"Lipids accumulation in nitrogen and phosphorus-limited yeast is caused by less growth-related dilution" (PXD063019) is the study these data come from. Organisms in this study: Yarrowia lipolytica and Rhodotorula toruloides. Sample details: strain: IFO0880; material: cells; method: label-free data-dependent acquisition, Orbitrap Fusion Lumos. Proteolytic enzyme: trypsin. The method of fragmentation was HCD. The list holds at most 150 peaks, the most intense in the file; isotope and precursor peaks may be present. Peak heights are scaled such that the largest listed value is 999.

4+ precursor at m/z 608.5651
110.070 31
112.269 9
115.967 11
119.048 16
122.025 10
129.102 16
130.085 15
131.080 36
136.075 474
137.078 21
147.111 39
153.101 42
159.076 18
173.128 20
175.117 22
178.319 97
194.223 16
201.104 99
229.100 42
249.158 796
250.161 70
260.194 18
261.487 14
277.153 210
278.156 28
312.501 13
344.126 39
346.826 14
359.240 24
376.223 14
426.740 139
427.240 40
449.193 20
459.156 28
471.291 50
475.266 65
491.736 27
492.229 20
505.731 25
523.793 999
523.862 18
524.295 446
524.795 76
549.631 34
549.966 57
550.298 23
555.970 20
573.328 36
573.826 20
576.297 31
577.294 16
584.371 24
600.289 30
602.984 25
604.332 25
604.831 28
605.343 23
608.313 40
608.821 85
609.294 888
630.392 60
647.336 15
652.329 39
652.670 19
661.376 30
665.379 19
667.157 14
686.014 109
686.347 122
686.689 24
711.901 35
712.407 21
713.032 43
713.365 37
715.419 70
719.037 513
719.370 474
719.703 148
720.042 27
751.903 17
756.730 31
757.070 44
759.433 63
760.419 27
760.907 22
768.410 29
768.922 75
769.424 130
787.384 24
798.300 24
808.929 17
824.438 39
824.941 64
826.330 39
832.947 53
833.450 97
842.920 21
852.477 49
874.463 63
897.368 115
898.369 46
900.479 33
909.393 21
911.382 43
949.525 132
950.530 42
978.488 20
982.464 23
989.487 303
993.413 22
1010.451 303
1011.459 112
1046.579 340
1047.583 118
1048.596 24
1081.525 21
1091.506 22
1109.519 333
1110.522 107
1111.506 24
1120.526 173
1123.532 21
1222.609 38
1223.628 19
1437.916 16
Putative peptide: YIVTNSHDGDALVPPHMLPNLK - near certain, 99%
Modifications: none | Elemental formula: C109H171N29O32S | Calculated monoisotopic mass: 2430.2366 Da | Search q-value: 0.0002 | Precursor neutral mass: 2430.231 Da
Peak annotations: 147.111 y_1+ | 260.194 y_2+ | 471.291 y_4+ | 584.371 y_5+ | 715.419 y_6+ | 852.477 y_7+ | 426.740 y_7++ | 949.525 y_8+ | 475.266 y_8++ | 1046.579 y_9+ | 523.793 y_9++ | 573.328 y_10++ | 665.379 y_12++ | 808.929 y_15++ | 652.329 y_18+++ | 686.014 y_19+++ | 719.037 y_20+++ | 756.730 y_21+++ | 277.153 b_2+ | 376.223 b_3+ | 129.102 y_1-H2O+ | 130.085 y_1-NH3+ | 249.158 a_2+ | 576.297 int(PPHML) | 110.070 H immonium | 136.075 Y immonium | 137.078 Y immonium isotope | 250.161 a_2+ isotope | 278.156 b_2+ isotope | 427.240 y_7++ isotope | 524.295 y_9++ isotope | 524.795 y_9++ 2nd isotope | 573.826 y_10++ isotope | 686.347 y_19+++ isotope | 719.370 y_20+++ isotope | 719.703 y_20+++ 2nd isotope | 720.042 y_20+++ 3rd isotope | 757.070 y_21+++ isotope | 950.530 y_8+ isotope | 1047.583 y_9+ isotope | 1048.596 y_9+ 2nd isotope